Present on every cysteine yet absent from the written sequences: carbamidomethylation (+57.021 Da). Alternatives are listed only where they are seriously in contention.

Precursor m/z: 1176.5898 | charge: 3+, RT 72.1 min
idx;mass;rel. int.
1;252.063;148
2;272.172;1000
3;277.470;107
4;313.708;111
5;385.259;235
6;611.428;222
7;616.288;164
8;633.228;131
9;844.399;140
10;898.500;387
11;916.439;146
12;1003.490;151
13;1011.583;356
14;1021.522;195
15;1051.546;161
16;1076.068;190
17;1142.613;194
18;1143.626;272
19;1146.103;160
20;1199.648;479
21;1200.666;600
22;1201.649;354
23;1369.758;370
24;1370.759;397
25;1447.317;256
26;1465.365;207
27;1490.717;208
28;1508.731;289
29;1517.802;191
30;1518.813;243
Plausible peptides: {"ELFDDLNRPMYLFDQNFGLGMLGDDLLIPR": 0.90}
Calculated monoisotopic mass: 3526.7265 Da | Precursor error: +6.0 ppm | Intensity explained: 55% | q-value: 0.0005 | Order not fixed by the main ion series: E1-R8, P9-M10, Y11-F17, G18-L19, G23-D25, P29-R30
What each peak is: 272.172 is y2; 385.259 is y3; 611.428 is y5; 616.288 is b10++; 898.500 is y8; 1003.490 is b8; 1011.583 is y9; 1142.613 is y10; 1143.626 is y10 M+1; 1199.648 is y11; 1369.758 is y13; 1370.759 is y13 M+1; 1490.717 is b12-NH3

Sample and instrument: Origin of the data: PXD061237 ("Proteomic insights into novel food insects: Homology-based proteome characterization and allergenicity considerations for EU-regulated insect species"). Recorded for this sample: material: dried whole insect powder. Digest: trypsin. Data were collected on Q Exactive HF.